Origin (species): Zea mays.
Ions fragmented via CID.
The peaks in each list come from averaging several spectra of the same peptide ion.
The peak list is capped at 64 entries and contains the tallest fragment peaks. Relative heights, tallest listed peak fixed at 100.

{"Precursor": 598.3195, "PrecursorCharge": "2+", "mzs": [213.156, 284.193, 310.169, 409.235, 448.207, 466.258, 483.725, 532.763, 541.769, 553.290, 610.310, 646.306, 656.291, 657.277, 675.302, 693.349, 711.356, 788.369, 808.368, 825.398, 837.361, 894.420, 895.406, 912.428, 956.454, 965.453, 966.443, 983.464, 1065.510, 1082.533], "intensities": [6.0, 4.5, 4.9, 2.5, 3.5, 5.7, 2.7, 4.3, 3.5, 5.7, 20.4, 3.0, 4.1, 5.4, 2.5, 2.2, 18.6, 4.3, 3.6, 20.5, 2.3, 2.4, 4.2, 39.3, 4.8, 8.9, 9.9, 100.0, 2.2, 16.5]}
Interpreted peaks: 310.17: y2 +YK | 409.24: y3 +V | 466.26: y4 +G | 553.29: y5 +S | 610.31: y6 +G | 711.36: y7 +T | 825.40: y8 +N | 912.43: y9 +S | 983.46: y10 +A | 1082.53: y11 +V | 541.77: y11^2 | 213.16: b2 +IV | 284.19: b3 +A | 693.35: y7-H2O | 808.37: y8-NH3 | 894.42: y9-H2O | 895.41: y9-NH3 | 448.21: y9-NH3^2 | 965.45: y10-H2O | 966.44: y10-NH3 | 483.73: y10-NH3^2 | 1065.51: y11-NH3 | 532.76: y11-H2O^2
Putative IDs:
1) IVASNTGSGVYK (prob. 0.99)
Modifications: none
Monoisotopic mass: 1194.6245 Da